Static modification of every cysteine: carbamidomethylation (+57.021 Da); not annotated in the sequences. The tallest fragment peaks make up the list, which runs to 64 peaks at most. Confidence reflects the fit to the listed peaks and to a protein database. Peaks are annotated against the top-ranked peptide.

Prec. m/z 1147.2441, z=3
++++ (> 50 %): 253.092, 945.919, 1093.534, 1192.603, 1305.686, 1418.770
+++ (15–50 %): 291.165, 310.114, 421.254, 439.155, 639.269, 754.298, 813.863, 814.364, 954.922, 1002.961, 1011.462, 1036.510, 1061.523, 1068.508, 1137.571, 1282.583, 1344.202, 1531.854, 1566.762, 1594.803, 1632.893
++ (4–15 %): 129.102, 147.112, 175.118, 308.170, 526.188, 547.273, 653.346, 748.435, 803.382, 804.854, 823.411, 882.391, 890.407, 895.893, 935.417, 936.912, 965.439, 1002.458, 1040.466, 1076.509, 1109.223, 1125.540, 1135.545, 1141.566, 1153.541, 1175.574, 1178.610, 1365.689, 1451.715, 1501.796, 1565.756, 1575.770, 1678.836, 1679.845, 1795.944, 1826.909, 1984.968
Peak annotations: 1093.53: y10; 1192.60: y11; 1305.69: y12; 253.09: b2; 1418.77: y13; 945.92: b18-H2O^2; 291.17: y3; 754.30: b7; 1531.85: y14; 439.16: b4; 954.92: b18^2; 1002.96: b19-H2O^2+i; 814.36: b16-H2O^2+i; 1036.51: y9; 1566.76: b29-NH3^2; 1282.58: b12; 813.86: b16-H2O^2; 1011.46: b19^2; 639.27: b6; 310.11: b3; 1632.89: y15; 882.39: b8; 935.42: b9-H2O; 895.89: b17-NH3^2; 1002.46: b19-H2O^2; 1076.51: y10-NH3; 1040.47: b10; 1141.57: precursor-NH3^3; 526.19: b5; 1153.54: b11; 1175.57: y11-NH3; 147.11: y1; 547.27: y10^2; 129.10: y1-H2O; 653.35: y12^2
Call: DHGESLDKASIESTSSYTLLIVGNVNRFDSGK
Assignment confidence: confident, 99%
Formula: C147H235N41O54 | Mass error: +5.9 ppm | Intensity explained: 71% | From protein: Titin (TTN, Q8WZ42) | Position in protein: 22824-22855 | Protein's organism: Homo sapiens

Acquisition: Taxon: Homo sapiens. Conditions of this sample: clinical group: histologically normal; time: fetal; material: heart; extract: basic reversed-phase peptide fractionation; method: basic reversed-phase fractionation, LTQ Orbitrap Elite; fraction: 26. Digestion was done with trypsin. The method of fragmentation was HCD.